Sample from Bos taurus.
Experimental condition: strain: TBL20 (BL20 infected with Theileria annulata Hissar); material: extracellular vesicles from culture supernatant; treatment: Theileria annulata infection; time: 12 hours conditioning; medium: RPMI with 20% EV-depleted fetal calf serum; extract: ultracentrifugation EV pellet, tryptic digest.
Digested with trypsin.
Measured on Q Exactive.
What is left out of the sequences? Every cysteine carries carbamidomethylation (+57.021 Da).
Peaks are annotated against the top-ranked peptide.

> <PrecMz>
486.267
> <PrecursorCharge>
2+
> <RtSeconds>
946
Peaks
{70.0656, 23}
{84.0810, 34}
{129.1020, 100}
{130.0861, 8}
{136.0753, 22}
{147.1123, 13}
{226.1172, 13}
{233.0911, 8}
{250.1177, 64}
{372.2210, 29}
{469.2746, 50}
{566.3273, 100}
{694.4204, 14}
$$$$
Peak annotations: y1 +K 147.1123 | y3 +PQ 372.2210 | y4 +P 469.2746 | y5 +P 566.3273 | y6 +K 694.4204 | y1-H2O 129.1020 | y1-NH3 130.0861 | a2 250.1177 | internal PQ 226.1172 | immonium P 70.0656 | immonium K-NH3 84.0810 | immonium Y 136.0753
ID: NYKPPPQK
Probability correct: 99%
Intensity explained: 98%
Cleavages seen: 5 of 7
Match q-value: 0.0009
Observed mass: 970.519 Da
Peptide ends: one end was not made by the enzyme